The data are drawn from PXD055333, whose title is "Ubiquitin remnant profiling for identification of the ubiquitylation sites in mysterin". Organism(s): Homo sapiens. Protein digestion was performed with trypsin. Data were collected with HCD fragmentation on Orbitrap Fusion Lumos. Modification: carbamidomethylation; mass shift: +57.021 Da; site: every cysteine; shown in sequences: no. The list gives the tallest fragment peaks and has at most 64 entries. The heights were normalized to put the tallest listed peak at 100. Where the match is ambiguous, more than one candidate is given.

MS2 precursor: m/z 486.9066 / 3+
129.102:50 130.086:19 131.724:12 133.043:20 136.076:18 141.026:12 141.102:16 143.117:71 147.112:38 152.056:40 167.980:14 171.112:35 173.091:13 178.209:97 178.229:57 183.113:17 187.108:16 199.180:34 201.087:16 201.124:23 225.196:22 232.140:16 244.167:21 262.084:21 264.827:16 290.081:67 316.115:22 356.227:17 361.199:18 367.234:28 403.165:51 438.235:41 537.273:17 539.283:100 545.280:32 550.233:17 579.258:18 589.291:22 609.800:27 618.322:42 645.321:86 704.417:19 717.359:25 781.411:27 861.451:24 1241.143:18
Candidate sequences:
1) CELFQK(+114.04)TGSFK (prob. 0.99)
Mods: a diglycine remnant of ubiquitin on K6
Error: +0.5 ppm
Matched intensity: 30%
Protein match: Serine racemase (SRR, Q9GZT4)
Protein positions: 46-56
Neutral mass: 1457.698 Da
Peak annotations: y1-H2O+ = 129.102, y1-NH3+ = 130.086, a1+ = 133.043, y1+ = 147.112, a2+ = 262.084, b2+ = 290.081, b3+ = 403.165, y4+ = 438.235, y5+ = 539.283, b4+ = 550.233